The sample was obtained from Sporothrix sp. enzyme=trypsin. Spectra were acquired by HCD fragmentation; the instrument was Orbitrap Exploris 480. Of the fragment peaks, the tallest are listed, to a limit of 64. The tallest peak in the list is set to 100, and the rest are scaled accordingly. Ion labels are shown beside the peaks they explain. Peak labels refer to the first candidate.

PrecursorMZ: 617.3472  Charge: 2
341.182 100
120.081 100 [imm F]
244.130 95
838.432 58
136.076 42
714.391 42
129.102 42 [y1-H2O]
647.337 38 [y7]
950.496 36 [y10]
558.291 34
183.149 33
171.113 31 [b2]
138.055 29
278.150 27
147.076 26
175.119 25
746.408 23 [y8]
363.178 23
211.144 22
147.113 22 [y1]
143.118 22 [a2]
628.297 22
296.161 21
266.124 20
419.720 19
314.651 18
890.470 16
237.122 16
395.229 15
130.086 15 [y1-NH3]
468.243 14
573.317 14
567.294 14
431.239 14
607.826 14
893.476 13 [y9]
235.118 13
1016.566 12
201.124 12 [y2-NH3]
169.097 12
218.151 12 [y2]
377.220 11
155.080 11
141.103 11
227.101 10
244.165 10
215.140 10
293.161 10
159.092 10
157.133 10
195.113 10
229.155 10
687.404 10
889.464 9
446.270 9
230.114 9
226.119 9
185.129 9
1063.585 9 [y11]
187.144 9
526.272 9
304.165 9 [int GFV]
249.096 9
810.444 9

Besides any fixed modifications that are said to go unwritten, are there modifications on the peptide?
No, none to report.

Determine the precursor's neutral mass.
With 1.00728 as the proton mass, (m/z − 1.00728) × 2 = 1232.680 Da.

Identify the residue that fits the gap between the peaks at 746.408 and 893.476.
Gap 147.068: phenylalanine (F), residue mass 147.068.

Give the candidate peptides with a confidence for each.
VAIGFVGGSDLAK (prob. 99%)

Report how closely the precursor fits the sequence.
That is an error of +2.7 ppm, since the calculated m/z is 617.3455.

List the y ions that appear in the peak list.
y1, y2, y7, y8, y9, y10 and y11.

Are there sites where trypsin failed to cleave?
No, none.